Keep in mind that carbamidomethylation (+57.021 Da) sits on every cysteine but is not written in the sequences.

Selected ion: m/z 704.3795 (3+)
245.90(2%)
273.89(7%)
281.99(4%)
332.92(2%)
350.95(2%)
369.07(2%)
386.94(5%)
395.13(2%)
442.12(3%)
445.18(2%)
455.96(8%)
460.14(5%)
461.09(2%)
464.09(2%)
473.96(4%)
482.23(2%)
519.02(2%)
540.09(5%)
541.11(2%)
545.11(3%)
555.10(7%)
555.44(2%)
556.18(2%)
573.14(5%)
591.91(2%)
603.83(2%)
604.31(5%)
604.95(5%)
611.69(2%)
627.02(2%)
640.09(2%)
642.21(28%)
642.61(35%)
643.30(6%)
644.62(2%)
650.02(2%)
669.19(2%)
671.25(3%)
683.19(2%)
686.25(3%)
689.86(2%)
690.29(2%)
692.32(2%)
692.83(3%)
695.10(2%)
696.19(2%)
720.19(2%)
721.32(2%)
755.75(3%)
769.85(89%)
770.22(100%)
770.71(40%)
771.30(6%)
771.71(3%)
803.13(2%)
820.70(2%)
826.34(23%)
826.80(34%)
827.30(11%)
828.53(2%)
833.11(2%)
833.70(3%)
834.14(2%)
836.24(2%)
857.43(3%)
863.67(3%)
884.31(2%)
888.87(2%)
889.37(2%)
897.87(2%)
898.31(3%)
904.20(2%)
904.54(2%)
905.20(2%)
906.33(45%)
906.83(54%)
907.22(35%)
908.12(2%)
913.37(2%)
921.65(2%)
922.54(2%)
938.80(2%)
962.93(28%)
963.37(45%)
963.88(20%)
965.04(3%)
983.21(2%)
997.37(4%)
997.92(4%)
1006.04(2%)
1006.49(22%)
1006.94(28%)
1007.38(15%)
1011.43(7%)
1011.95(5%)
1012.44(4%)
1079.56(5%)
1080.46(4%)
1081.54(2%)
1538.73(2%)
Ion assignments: 442.12 = b4-H2O; 460.14 = b4; 461.09 = b4 13C; 604.31 = y10 2+; 642.61 = y16 3+; 769.85 = b13 2+ or y13 2+; 826.80 = y14 2+; 904.54 = b8; 906.83 = y15 2+; 963.37 = y16 2+; 1006.94 = y17 2+; 1079.56 = y9
Best hit: VSICIPAYKPDFFELALK
Probability: 0.99
Modified residues: only the fixed ones | Calculated mass: 2110.1173 Da | Precursor mass error: -0.3 ppm | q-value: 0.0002

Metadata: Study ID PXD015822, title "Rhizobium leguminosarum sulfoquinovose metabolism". The biological material was derived from Rhizobium cf. leguminosarum. Conditions of this sample: material: whole cell lysate; treatment: sulfoquinovose. For digestion, trypsin was used. Instrument used: LTQ Orbitrap Elite. Fragmentation used: CID. MS2 resolution: low (0.5 m/z tolerance).